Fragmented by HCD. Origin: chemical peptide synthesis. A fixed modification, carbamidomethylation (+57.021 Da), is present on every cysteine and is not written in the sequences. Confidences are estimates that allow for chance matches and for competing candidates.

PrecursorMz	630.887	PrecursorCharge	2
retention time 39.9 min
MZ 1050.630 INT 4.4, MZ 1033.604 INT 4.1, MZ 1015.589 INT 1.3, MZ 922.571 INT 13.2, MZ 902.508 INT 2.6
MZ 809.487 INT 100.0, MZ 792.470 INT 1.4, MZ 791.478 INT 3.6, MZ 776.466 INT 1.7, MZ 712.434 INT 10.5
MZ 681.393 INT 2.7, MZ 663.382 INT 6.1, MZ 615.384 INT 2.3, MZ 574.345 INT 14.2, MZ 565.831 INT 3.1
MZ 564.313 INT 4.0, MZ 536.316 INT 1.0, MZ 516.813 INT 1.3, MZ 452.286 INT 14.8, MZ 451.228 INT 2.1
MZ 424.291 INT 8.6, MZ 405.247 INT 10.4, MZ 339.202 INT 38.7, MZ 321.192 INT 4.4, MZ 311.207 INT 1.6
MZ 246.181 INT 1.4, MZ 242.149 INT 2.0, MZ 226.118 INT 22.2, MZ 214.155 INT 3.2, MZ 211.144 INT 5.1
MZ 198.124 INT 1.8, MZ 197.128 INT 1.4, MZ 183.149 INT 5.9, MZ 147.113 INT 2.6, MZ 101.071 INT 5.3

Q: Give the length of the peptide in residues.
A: The peptide has 12 residues.

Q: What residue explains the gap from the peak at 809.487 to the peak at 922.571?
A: The match is leucine or isoleucine (L/I): gap 113.084, residue mass 113.084.

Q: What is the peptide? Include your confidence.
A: LPQLPPGAQLVK
Confidence: confident
Alternatives: none in contention

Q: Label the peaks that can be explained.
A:
| m/z | ion |
|---|---|
| 809.487 | y8 |
| 339.202 | b3 |
| 226.118 | internal-PQ |
| 452.286 | b4 |
| 574.345 | y11^2 |
| 922.571 | y9 |
| 712.434 | y7 |
| 405.247 | y8^2 |
| 424.291 | a4 |
| 183.149 | a2 |
| 101.071 | immonium Q |
| 211.144 | b2 |
| 321.192 | b3-18 |
| 1050.630 | y10 |
| 1033.604 | y10-17 |
| 564.313 | internal-PPGAQL |
| 214.155 | internal-QL-28 |
| 565.831 | y11-17^2 |
| 147.113 | y1 |
| 902.508 | b9 |
| 615.384 | y6 |
| 451.228 | internal-PPGAQ |
| 242.149 | internal-QL |
| 198.124 | internal-PQ-28 |
| 311.207 | a3 |
| 246.181 | y2 |
| 1015.589 | b10 |

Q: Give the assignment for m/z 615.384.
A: The peak at m/z 615.384 is y6: the last 6 residues (GAQLVK), charge 1+.